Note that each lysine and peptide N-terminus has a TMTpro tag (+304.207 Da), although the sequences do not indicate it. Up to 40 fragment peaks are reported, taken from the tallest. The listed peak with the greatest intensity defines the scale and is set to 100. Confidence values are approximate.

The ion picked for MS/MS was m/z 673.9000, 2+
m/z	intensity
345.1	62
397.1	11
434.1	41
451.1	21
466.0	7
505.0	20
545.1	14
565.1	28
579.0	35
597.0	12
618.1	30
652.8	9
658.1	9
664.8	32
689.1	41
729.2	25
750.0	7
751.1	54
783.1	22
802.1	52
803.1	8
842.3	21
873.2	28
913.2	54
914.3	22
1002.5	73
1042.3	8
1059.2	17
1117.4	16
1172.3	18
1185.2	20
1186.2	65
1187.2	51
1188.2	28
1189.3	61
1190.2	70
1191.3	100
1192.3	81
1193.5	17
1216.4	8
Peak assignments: [(345.1, "y3"), (434.1, "b1"), (505.0, "b2"), (545.1, "y5"), (618.1, "b3"), (658.1, "y6"), (664.8, "precursor-H2O^2"), (689.1, "b4"), (729.2, "y7"), (802.1, "b5"), (803.1, "b5+i"), (842.3, "y8"), (873.2, "b6"), (913.2, "y9"), (914.3, "y9+i"), (1002.5, "b7"), (1042.3, "b8-NH3"), (1059.2, "b8"), (1172.3, "b9")]
Sequence: EALAIAEGIR (0.99)
Modified residues: only the fixed ones
Intensity explained: 44%
Cleavages seen: 9 of 9
Residues the ladder does not order: none

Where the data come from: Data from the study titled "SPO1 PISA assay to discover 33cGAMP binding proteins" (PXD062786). The sample was taken from Bacillus phage SPO1. Experimental condition: material: phage-infected cell lysate; extract: soluble protein after heat treatment (PISA); multiplexed conditions: buffer control, 3′3′-cGAMP 200 µM, 3′3′-cGG 200 µM; heat gradient 48–58 °C. Protease: trypsin. The measurements used Orbitrap Eclipse as the mass spectrometer and CID for fragmentation. Fragment m/z values are accurate only to about 0.5.